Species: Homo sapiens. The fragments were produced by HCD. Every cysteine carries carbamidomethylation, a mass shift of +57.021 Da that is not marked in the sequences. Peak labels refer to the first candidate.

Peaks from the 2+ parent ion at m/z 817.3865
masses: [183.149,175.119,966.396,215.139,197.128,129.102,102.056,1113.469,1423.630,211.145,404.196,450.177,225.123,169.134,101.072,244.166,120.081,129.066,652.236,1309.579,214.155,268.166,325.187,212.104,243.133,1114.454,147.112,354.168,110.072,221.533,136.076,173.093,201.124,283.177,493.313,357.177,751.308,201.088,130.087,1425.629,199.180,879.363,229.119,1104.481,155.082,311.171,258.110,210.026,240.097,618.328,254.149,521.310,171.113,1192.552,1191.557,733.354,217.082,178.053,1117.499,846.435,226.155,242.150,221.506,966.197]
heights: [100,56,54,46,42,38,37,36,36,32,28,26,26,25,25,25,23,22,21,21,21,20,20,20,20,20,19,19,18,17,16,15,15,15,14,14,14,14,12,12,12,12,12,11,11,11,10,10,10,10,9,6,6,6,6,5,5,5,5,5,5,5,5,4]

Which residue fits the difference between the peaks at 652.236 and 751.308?
Gap 99.072: valine (V), residue mass 99.068.

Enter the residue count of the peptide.
15 residues.

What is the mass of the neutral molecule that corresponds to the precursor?
1632.758 Da, where the mass equals 2 times (m/z − 1.00728).

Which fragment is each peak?
183.149,a2
175.119,y1
966.396,y8
1113.469,y9
1423.630,y13
211.145,b2
450.177,y3
101.072,Q immonium
120.081,F immonium
652.236,y5
1309.579,y11
268.166,b3
325.187,b4
212.104,GGP internal
493.313,a6
751.308,y6
879.363,y7
311.171,GGPV internal
254.149,GPV internal
521.310,b6

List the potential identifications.
PLGGPVFSQVSDCDR, 99%

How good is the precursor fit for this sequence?
The m/z calculates to 817.3856, so the error is +1.1 ppm.

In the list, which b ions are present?
b2, b3, b4 and b6.

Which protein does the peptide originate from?
FAST kinase domain-containing protein 3, mitochondrial (FASTKD3, Q14CZ7), residues 75 to 89.

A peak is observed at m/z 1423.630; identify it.
Peak at m/z 1423.630, assigned y13: the last 13 residues (GGPVFSQVSDCDR), charge 1+.